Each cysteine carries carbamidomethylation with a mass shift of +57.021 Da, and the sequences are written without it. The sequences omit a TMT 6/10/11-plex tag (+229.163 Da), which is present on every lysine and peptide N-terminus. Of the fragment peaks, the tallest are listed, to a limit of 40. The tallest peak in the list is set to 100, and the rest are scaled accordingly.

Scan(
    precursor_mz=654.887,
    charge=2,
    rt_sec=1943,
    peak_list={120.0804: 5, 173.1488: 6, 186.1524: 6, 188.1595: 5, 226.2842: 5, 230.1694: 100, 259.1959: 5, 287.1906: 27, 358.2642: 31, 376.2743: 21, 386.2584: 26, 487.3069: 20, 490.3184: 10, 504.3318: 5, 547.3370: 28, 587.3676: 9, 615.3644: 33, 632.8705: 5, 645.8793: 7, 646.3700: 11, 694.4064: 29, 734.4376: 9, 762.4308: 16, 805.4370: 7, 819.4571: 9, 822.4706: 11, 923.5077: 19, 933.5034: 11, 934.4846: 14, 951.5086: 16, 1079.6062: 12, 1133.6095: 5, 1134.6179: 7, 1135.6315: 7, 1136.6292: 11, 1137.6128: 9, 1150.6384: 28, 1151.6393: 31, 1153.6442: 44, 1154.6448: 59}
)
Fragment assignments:
376.2743 y1
490.3184 y2
547.3370 y3
694.4064 y4
822.4706 y5
923.5077 y6
287.1906 b1
386.2584 b2
487.3069 b3
615.3644 b4
762.4308 b5
819.4571 b6
933.5034 b7
805.4370 y5-NH3
259.1959 a1
358.2642 a2
587.3676 a4
734.4376 a5
645.8793 p-H2O 2+
646.3700 p-NH3 2+
120.0804 immonium F
230.1694 cleaved tag
Putative IDs: {"GVTQFGNK": 0.99}
Mods: only the fixed ones | Chemical formula: C53[13C]8H99N13[15N]2O16 | Bond coverage: 7 of 7 | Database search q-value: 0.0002 | From protein: Cleavage and polyadenylation specificity factor subunit 5 (NUDT21, O43809) | Protein positions: 16-23 | Protein's organism: Homo sapiens | Measured neutral mass: 1307.759 Da

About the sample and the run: organism=Homo sapiens. Conditions of this sample: strain: SaOS-2; material: osteosarcoma cells; tmt mix: MST4 overexpression and empty vector control, three replicates each. The digesting enzyme was trypsin. Precursors were fragmented using HCD; instrument: Orbitrap Fusion.